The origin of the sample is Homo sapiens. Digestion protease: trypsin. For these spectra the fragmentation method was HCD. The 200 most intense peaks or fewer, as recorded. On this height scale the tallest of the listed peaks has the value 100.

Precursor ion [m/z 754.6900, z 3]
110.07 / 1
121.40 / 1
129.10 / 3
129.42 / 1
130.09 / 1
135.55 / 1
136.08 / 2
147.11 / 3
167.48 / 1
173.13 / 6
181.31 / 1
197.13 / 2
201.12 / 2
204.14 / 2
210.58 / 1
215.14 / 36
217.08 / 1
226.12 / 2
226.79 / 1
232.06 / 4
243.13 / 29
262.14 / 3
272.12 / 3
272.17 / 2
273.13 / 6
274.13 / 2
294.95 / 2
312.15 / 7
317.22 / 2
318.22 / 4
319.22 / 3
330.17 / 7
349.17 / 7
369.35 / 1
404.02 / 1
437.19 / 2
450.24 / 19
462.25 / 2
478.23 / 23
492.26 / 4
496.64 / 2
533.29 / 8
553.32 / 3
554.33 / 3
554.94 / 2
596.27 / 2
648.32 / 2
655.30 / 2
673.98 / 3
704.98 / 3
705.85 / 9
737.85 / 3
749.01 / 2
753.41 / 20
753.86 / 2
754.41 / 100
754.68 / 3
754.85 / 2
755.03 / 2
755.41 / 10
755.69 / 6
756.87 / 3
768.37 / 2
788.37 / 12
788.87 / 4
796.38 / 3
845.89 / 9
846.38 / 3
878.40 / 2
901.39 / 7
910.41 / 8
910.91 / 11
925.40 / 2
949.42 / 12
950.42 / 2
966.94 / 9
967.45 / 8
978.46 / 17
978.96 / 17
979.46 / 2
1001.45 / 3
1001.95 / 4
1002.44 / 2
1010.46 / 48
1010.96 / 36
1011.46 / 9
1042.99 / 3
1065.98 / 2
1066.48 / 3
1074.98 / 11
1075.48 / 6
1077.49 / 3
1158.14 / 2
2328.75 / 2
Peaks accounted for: 147.11: y(1) +K; 262.14: y(2) +D; 349.17: y(3) +S; 462.25: y(4) +L; 533.29: y(5) +A; 648.32: y(6) +D; 949.42: y(9) +GED; 1077.49: y(10) +K; 737.85: y(13)^2 +HIM[Oxidation]; 845.89: y(15)^2 +DT; 910.41: y(16)^2 +E; 966.94: y(17)^2 +L; 1010.46: y(18)^2 +S; 673.98: y(18)^3; 1074.98: y(19)^2 +E; 243.13: b(2) +LE; 330.17: b(3) +S; 788.37: b(7); 129.10: y(1)-18; 130.09: y(1)-17; 705.85: y(13)-64^2; 878.40: y(16)-64^2; 901.39: y(16)-18^2; 978.46: y(18)-64^2; 1001.45: y(18)-18^2; 1042.99: y(19)-64^2; 1065.98: y(19)-18^2; 1066.48: y(19)-17^2; 312.15: b(3)-18; 215.14: a(2); 749.01: parent-17^3; 173.13: int(SL-28); 201.12: int(SL); 217.08: int(ES); 110.07: imm H; 846.38: y(15)^2 iso1; 910.91: y(16)^2 iso1; 950.42: y(9) iso1; 967.45: y(17)^2 iso1; 978.96: y(18)-64^2 iso1; 979.46: y(18)-64^2 iso2; 1001.95: y(18)-18^2 iso1; 1010.96: y(18)^2 iso1; 1011.46: y(18)^2 iso2; 1075.48: y(19)^2 iso1
Rank 1: LESLEDTHIM[Oxidation]KGEDDALSDK - 99%
Modifications: oxidation on M10
Formula: C93H152N24O39S
Calculated monoisotopic mass: 2261.0369 Da
Explained intensity: 58%
Bond coverage: 14 of 19
Taxon: Homo sapiens
Neutral mass: 2261.048 Da